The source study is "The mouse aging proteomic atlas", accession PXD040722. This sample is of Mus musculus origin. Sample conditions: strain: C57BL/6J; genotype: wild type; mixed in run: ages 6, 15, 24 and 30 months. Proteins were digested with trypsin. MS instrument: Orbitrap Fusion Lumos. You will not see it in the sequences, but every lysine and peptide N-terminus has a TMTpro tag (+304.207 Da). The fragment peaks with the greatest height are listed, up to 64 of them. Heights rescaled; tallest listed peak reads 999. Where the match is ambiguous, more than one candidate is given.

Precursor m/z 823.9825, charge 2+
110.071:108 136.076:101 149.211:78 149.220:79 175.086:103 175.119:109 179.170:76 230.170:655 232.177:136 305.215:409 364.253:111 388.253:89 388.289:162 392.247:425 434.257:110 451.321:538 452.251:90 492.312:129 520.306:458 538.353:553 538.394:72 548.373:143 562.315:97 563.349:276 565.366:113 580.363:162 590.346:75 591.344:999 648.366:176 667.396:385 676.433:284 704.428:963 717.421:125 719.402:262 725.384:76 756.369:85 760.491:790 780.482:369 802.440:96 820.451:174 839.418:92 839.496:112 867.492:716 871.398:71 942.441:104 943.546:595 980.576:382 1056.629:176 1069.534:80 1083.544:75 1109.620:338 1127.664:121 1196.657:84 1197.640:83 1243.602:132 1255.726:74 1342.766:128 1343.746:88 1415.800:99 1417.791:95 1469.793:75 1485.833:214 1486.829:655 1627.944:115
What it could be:
1. SQAIYLESK (0.99)
PTMs: only the fixed ones | Intensity explained: 58% | Bonds covered: 8 of 8 | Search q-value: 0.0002 | From protein: Sin3 histone deacetylase corepressor complex component SDS3 (Suds3, Q8BR65) | Residues: 272-280 | Organism: Mus musculus
Peak annotations: {"immonium Y": 136.076, "intact tag": 305.215, "a1": 364.253, "b1": 392.247, "y1": 451.321, "a2": 492.312, "b2": 520.306, "y2": 538.353, "a3": 563.349, "b3": 591.344, "y3": 667.396, "a4": 676.433, "b4": 704.428, "y4": 780.482, "a5": 839.496, "b5": 867.492, "y5": 943.546, "b6": 980.576, "y6": 1056.629, "b7": 1109.620, "y7": 1127.664, "b8": 1196.657, "y8": 1255.726}